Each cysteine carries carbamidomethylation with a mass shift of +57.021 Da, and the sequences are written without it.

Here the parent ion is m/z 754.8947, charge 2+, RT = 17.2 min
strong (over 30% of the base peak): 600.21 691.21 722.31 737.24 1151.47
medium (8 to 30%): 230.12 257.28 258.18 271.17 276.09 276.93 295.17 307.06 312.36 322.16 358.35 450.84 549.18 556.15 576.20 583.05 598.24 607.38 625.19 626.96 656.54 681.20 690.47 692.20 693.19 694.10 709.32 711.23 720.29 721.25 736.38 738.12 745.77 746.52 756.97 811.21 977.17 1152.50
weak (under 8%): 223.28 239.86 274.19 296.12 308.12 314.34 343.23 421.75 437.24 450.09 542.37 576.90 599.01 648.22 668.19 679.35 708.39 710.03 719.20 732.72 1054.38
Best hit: KKTPNEADEIAHR (99%)
Molecular formula: C63H105N21O22; Precursor error: +0.4 ppm; Backbone bonds with an ion: 7 of 12; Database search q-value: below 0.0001; Protein's organism: Bacillus subtilis; Observed mass: 1507.775 Da; Order not shown by the fragments: N5-E6, A7-D8, E9-A11, H12-R13
Explained peaks: 312.36: y2 +HR, 625.19: y5 +EIA, 811.21: y7 +AD, 1054.38: y9 +NE, 1151.47: y10 +P, 576.20: y10²⁺, 626.96: y11²⁺ +T, 691.21: y12²⁺ +K, 257.28: b2 +KK, 358.35: b3 +T, 295.17: y2-NH3, 607.38: y5-H2O, 437.24: b4-H2O, 745.77: p-H2O²⁺, 1152.50: y10 iso1

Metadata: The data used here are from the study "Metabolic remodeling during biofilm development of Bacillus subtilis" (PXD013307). Organism(s): Bacillus subtilis subsp. subtilis NCIB 3610 = ATCC 6051 = DSM 10. Conditions of this sample: strain: NCIB 3610; material: pellicle biofilm cells; time: 28 h. Digestion was done with trypsin. The fragmentation method was HCD. The fragment scans are low resolution (about ±0.5 m/z).